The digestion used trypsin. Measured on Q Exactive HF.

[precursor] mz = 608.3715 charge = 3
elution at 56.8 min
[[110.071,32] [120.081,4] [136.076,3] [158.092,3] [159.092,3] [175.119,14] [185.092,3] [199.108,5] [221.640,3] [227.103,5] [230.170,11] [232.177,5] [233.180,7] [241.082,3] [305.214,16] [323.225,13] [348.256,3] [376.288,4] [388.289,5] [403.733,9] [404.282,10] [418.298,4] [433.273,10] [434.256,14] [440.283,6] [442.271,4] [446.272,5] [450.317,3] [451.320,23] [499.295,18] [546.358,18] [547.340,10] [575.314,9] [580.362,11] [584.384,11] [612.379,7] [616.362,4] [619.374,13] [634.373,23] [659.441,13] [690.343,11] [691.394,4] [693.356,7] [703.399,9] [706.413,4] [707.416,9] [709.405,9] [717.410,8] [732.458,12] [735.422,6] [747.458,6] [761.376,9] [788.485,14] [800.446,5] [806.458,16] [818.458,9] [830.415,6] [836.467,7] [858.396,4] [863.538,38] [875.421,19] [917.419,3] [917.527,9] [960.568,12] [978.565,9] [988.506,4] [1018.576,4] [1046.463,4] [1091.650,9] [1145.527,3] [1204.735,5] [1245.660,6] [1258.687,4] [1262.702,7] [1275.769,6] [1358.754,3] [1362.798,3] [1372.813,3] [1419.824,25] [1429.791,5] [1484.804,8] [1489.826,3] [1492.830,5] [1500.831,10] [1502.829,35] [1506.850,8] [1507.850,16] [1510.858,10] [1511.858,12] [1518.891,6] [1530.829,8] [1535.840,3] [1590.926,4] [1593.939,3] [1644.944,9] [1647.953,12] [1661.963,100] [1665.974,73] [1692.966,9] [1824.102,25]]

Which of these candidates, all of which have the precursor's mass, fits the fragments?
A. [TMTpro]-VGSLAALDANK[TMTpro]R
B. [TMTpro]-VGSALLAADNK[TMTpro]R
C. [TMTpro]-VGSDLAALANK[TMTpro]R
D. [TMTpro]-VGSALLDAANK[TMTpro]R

(D)

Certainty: 99%
Annotation: 863.538: y5, 1419.824: y11, 305.214: cleaved tag, 175.119: y1, 619.374: b4, 960.568: b7, 732.458: b5, 404.282: b1, 978.565: y6, 1091.650: y7, 1275.769: y9, 1204.735: y8, 376.288: a1, 158.092: y1-NH3, 1362.798: y10